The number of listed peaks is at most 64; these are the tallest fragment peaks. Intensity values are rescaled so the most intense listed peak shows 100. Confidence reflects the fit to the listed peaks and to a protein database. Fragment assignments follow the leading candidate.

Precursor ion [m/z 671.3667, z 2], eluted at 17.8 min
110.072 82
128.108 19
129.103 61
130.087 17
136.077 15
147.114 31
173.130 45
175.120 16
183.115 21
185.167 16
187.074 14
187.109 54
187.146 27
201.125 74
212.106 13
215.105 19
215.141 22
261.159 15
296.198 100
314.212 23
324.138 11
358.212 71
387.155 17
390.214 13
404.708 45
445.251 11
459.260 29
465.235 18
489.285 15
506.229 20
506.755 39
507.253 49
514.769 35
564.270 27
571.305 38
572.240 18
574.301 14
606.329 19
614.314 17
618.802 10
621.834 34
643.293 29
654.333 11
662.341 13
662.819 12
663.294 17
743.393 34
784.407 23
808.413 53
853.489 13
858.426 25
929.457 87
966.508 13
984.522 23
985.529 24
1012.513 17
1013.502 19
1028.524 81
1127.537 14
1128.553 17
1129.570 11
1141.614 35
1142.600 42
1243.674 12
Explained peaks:
y1 +K: 147.114
y2 +N: 261.159
y3 +P: 358.212
y4 +T: 459.260
y5 +F: 606.329
y6 +H: 743.393
y7 +D: 858.426
y8 +A: 929.457
y8++: 465.235
y9 +V: 1028.524
y9++: 514.769
y10 +I: 1141.614
y10++: 571.305
y11++ +T: 621.834
b2 +VT: 201.125
b3 +I: 314.212
b9: 984.522
y1-H2O: 129.103
y1-NH3: 130.087
b2-H2O: 183.115
b3-H2O: 296.198
b9-H2O: 966.508
a2: 173.130
internal AD: 187.074
internal TI-CO: 187.146
internal PN: 212.106
internal TI: 215.141
H immonium: 110.072
b9 isotope: 985.529
Peptide candidates:
1) VTIVADHFTPNK - 99%
Formula: C61H96N16O18; Precursor error: +7.4 ppm; Share of listed intensity explained: 60%; Bonds covered: 11 of 11; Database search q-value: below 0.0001; From protein: 3-isopropylmalate dehydratase large subunit (leuC, A0A4P6HQ03); Location: 60-71; Residues the ladder does not order: none
Looks chimeric with: DVDGFHPENVGR (2+), giving y1 175.120, b2 215.105, b4 387.155, y5 574.301, y7 808.413, y9 1012.513, y10 1127.537

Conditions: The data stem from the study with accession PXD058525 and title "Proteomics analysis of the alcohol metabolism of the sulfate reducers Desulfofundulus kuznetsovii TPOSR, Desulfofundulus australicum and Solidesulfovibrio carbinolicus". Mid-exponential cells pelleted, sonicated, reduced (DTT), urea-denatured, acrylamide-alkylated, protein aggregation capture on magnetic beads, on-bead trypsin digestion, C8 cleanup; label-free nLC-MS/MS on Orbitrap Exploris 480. The protease used was trypsin. Acquisition details: instrument Orbitrap Exploris 480, fragmentation HCD.